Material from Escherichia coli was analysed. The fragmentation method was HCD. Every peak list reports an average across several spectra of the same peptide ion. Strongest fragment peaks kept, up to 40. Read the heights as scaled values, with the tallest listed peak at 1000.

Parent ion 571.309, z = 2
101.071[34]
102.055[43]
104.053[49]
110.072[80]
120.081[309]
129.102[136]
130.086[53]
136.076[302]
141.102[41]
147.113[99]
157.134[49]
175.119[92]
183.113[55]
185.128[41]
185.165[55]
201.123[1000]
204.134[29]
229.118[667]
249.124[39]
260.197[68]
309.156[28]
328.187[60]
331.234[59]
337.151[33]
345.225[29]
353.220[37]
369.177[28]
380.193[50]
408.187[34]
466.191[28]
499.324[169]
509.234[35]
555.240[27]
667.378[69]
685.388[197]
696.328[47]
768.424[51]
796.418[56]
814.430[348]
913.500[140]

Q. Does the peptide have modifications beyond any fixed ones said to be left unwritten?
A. Yes. What should be reported: formylation on S5.

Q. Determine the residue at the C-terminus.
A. K (lysine).

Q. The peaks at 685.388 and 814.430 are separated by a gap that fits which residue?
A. The observed gap, 129.042, agrees with the residue mass of glutamate (E), 129.043.

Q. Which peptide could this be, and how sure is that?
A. DLVES[Formyl]APAALK [0.99]

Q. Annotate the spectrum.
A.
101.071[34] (unassigned)
102.055[43] (imm(E))
104.053[49] (unassigned)
110.072[80] (unassigned)
120.081[309] (unassigned)
129.102[136] (y1-H2O+)
130.086[53] (y1-NH3+)
136.076[302] (unassigned)
141.102[41] (unassigned)
147.113[99] (y1+)
157.134[49] (int AL-CO)
175.119[92] (unassigned)
183.113[55] (unassigned)
185.128[41] (int AL)
185.165[55] (unassigned)
201.123[1000] (a2+)
204.134[29] (unassigned)
229.118[667] (b2+)
249.124[39] (unassigned)
260.197[68] (y2+)
309.156[28] (unassigned)
328.187[60] (b3+)
331.234[59] (y3+)
337.151[33] (unassigned)
345.225[29] (unassigned)
353.220[37] (int PAAL)
369.177[28] (unassigned)
380.193[50] (unassigned)
408.187[34] (unassigned)
466.191[28] (unassigned)
499.324[169] (y5+)
509.234[35] (unassigned)
555.240[27] (unassigned)
667.378[69] (y7-H2O+)
685.388[197] (y7+)
696.328[47] (unassigned)
768.424[51] (unassigned)
796.418[56] (y8-H2O+)
814.430[348] (y8+)
913.500[140] (y9+)

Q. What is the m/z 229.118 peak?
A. The peak at m/z 229.118 belongs to b2+, i.e. the first 2 residues (DL), charge 1+.

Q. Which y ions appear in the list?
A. y1, y2, y3, y5, y7, y8 and y9.